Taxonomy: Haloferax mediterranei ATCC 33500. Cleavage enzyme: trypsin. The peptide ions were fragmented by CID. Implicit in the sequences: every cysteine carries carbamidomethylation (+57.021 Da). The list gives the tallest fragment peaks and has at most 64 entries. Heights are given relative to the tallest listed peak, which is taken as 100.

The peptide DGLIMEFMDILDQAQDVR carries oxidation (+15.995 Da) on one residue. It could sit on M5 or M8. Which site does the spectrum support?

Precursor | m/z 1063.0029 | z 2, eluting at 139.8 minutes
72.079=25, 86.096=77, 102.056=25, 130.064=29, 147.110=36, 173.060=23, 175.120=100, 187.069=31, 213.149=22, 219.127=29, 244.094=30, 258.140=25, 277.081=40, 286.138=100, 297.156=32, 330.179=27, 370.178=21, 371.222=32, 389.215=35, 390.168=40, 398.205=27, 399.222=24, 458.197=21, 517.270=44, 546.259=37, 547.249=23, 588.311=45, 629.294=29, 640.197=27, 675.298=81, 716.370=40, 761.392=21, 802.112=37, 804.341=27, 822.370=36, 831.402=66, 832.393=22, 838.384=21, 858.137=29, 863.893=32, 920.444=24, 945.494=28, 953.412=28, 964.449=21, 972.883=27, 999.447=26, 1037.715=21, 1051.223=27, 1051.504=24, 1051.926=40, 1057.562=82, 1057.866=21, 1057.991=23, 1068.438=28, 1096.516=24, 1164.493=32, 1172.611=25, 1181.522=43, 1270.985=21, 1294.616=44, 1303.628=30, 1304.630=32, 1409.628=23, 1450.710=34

On the basis of b5 at 546.259, b6 at 675.298 and b7 at 822.370, the site that fits is M5, not M8. It is on M5, making the peptide DGLIM(ox)EFMDILDQAQDVR.

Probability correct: 0.99
Explained peaks:
286.138	b3
175.120	y1
1057.562	y9
675.298	b6
86.096	imm. L/I
831.402	y7
588.311	y5
517.270	y4
1294.616	b11
1181.522	b10
716.370	y6
390.168	int(IM(ox)E)
546.259	b5
822.370	b7
389.215	y3
1450.710	y12
863.893	y14^2
1304.630	y11 iso1
1303.628	y11
244.094	int(DQ)
953.412	b8
1068.438	b9
72.079	imm. V
1172.611	y10
258.140	a3
102.056	imm. E
399.222	b4
920.444	y15^2
1409.628	b12